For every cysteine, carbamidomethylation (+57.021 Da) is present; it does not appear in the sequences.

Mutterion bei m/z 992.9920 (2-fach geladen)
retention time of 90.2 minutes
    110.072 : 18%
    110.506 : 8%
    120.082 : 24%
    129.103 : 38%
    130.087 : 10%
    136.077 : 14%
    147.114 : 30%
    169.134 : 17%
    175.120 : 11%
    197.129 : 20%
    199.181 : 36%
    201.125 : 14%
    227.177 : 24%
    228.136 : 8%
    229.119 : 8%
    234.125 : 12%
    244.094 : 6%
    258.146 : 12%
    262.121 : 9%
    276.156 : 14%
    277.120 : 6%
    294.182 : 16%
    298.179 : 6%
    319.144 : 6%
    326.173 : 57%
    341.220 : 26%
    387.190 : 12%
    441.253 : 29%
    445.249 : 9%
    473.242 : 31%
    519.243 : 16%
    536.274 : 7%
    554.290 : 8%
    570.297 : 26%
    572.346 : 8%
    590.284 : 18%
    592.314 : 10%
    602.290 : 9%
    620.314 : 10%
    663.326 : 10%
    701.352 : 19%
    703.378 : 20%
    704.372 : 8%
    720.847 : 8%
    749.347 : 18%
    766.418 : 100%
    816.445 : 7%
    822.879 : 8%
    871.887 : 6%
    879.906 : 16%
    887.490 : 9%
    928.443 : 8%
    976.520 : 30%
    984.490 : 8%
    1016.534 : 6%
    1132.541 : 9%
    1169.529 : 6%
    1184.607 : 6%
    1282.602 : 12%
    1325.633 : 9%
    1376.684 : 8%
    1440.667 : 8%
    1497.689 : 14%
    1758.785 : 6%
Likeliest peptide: LINFGN(+0.98)GHDEAILANEEK - 98%
Molecular formula: C86H133N23O31
Error: +7.9 ppm
Share of listed intensity explained: 43%
Bond coverage: 13 of 17
Protein: General negative regulator of transcription subunit 1 (CDC39, A0A1D8PQD2)
Species: Candida albicans
Order not fixed by the main ion series: G7-D9, N15-E16
Assignments: 110.07 [imm(H)], 120.08 [imm(F)], 129.10 [y1-H2O], 130.09 [y1-NH3], 147.11 [y1], 199.18 [a2], 227.18 [b2], 258.15 [y2-H2O], 276.16 [y2], 319.14 [int(NFG)], 341.22 [b3], 387.19 [y3-H2O], 519.24 [y4], 590.28 [y5], 663.33 [y12++], 720.85 [y13++], 749.35 [y14++], 816.45 [y7], 822.88 [y15++], 879.91 [y16++], 887.49 [y8], 984.49 [precursor-NH3++], 1016.53 [y9], 1169.53 [b11], 1282.60 [b12], 1325.63 [y12], 1440.67 [y13], 1497.69 [y14], 1758.79 [y16]

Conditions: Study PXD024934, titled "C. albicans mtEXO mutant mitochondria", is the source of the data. Taxon: Candida albicans. The digestion used trypsin. Measured on LTQ Orbitrap Elite (HCD).